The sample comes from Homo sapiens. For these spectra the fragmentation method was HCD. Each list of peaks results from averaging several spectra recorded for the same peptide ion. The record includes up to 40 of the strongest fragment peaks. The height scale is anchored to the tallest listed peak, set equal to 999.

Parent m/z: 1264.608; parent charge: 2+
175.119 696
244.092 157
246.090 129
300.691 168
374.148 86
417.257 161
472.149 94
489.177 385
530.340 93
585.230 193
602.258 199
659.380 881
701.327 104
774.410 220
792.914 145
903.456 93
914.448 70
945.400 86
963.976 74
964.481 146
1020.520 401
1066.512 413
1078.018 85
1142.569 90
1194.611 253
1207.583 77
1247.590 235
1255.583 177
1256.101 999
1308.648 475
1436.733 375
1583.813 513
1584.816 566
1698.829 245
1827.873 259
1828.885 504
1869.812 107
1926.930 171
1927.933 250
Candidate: NMQDLVEDFKNKYEDEINKR
ID confidence: 0.99
Also possible: none in contention
Modified residues: none; Chemical formula: C108H170N30O38S; Theoretical neutral mass: 2527.2013 Da; Intensity explained: 94%; Backbone bonds with an ion: 18 of 19; Protein: Keratin, type II cytoskeletal 5 (KRT5, P13647); Position in protein: 246-265; Species: Homo sapiens; Stretches of unproven order: N18-K19
Peak assignments:
- y1, 175.119
- internal-QD, 244.092
- b2, 246.090
- b3, 374.148
- y3, 417.257
- b4-NH3, 472.149
- b4, 489.177
- y4, 530.340
- b5-NH3, 585.230
- b5, 602.258
- y5, 659.380
- b6, 701.327
- y6, 774.410
- y7, 903.456
- y14++, 914.448
- b8, 945.400
- y15++, 963.976
- y15++ iso1, 964.481
- y16++, 1020.520
- y8, 1066.512
- y17++, 1078.018
- y9, 1194.611
- y19++, 1207.583
- parent-H2O++, 1255.583
- parent-NH3++, 1256.101
- y10, 1308.648
- y11, 1436.733
- y12, 1583.813
- y12 iso1, 1584.816
- y13, 1698.829
- y14, 1827.873
- y14 iso1, 1828.885
- b15, 1869.812
- y15, 1926.930
- y15 iso1, 1927.933